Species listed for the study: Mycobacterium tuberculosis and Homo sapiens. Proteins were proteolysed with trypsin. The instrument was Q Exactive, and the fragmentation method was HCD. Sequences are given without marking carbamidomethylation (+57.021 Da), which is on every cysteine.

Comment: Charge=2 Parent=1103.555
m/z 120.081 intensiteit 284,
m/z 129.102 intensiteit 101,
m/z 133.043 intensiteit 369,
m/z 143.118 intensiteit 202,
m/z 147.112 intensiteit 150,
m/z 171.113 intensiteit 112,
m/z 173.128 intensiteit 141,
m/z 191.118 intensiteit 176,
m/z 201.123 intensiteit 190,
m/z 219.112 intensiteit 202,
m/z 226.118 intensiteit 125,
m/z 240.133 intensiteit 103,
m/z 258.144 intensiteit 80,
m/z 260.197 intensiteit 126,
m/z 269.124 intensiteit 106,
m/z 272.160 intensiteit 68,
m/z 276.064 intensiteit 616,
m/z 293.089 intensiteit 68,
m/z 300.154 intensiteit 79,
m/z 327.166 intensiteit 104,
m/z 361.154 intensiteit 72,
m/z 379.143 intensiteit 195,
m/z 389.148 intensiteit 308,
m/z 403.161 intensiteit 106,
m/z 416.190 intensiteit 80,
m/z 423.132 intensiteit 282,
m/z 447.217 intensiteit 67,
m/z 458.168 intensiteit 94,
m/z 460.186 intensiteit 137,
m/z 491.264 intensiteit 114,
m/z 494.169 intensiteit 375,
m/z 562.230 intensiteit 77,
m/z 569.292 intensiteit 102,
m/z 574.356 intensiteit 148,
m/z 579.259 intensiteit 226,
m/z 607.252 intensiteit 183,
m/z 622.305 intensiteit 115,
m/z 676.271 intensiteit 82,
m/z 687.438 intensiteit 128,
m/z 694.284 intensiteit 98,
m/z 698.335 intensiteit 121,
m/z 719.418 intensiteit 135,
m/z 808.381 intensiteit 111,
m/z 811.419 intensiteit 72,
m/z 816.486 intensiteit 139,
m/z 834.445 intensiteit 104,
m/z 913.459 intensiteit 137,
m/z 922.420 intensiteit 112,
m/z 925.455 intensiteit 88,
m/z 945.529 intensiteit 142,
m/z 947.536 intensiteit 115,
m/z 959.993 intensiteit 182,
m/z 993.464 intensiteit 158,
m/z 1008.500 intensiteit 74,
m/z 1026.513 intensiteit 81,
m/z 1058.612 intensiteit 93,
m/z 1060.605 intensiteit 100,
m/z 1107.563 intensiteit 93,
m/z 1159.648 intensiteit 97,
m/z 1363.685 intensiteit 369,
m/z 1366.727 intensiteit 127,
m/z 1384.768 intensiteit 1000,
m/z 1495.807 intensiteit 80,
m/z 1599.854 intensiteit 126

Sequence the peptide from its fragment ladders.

With a charge of 2+, the precursor at m/z 1103.555 amounts to 2205.095 Da as a neutral molecule.

y series, read from the C-terminus, starting from water plus a proton (19.018):
y1 147.112: +128.094 = K
y2 260.197: +113.085 = L/I
y ion 574.356: +314.159 = a gap that could be K + W
y ion 687.438: +113.082 = L/I
y ion 816.486: +129.048 = E
y ion 945.529: +129.043 = E
y ion 1058.612: +113.083 = L/I
y ion 1159.648: +101.036 = T
y ion 1384.768: +225.120 = a gap that could be P + Q
y ion 1599.854: +215.086 = a gap that could be N + T, or Q + S
From the last y ion to the whole peptide (MH+): 606.25 = an unread stretch

b series, read from the N-terminus, starting from a proton (1.007):
b2 219.112: +218.105 = a gap that could be A + F
b3 379.143: +160.031 = C(+57.02)
b4 494.169: +115.026 = D
b5 607.252: +113.083 = L/I
b6 694.284: +87.032 = S

From b 694.284, y 1384.768 and the neutral mass: 128.06 = Q

Together the steps give [218.105 Da]CDLSQ[225.120 Da]TLEEL[314.159 Da]LK, with each open stretch written as its mass. Each L may be isoleucine.

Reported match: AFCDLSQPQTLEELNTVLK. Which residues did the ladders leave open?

218.105 Da is AF, whose residues add up to 218.106.
225.120 Da is PQ, whose residues add up to 225.111.
314.159 Da is NTV, whose residues add up to 314.159.
The peptide's calculated mass is 2205.099 Da.

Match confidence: 0.99
What each peak is: 120.081: Imm-F, 129.102: y1-H2O, 133.043: Imm-C(cam), 147.112: y1, 191.118: a2, 219.112: b2, 260.197: y2, 327.166: PQT internal, 379.143: b3, 389.148: CDL internal, 423.132: FCD internal, 494.169: b4, 569.292: PQTLE internal, 574.356: y5, 579.259: a5, 607.252: b5, 676.271: b6-H2O, 687.438: y6, 694.284: b6, 698.335: PQTLEE internal, 816.486: y7, 945.529: y8, 1058.612: y9, 1159.648: y10, 1384.768: y12, 1495.807: y13-NH3, 1599.854: y14